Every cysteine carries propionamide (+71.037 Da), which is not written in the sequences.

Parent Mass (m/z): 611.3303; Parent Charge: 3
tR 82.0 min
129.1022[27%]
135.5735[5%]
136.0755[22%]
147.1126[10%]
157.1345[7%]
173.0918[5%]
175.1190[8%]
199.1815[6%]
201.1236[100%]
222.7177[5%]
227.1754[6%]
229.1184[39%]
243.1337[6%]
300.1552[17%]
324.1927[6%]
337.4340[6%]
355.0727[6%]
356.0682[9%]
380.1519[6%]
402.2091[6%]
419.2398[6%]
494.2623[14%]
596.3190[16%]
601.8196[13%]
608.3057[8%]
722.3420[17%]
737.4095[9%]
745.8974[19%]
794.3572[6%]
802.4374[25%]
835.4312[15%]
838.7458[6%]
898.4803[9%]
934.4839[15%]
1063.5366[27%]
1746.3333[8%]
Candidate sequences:
  DLLN[+0.9840]ALKEVINNPSYK (95%)
Chemical formula: C82H134N20O27
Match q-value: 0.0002
Precursor neutral mass: 1830.969 Da
Order not shown by the fragments: D1-L2, N4-L6, P13-Y15
Peak annotations: 129.1022: y1-H2O; 136.0755: imm Y; 147.1126: y1; 199.1815: LL-CO internal; 201.1236: a2; 227.1754: LL internal; 229.1184: b2; 300.1552: LN[+0.9840]A internal; 324.1927: b3-H2O; 494.2623: y4; 596.3190: y10^2; 608.3057: y5; 722.3420: y6; 745.8974: y13^2; 802.4374: y14^2; 835.4312: y7; 898.4803: b8; 934.4839: y8; 1063.5366: y9

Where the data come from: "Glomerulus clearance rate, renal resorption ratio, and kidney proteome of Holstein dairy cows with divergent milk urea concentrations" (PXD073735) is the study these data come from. Species of origin: Bos taurus. The study asks why Holstein dairy cows with high milk urea concentrations have lower renal clearance of urea, uric acid and creatinine. It compares renal clearance and the kidney cortex and medulla proteome of 9 high-milk-urea cows with 9 low-milk-urea cows kept on the same diet. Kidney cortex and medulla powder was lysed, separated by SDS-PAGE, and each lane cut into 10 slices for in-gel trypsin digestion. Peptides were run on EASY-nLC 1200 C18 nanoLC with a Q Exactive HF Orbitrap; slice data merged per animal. Recorded for this sample: strain: German Holstein; material: kidney cortex and medulla; medium: total mixed ration, 15% crude protein. Digestion was done with trypsin. The instrument was Q Exactive HF.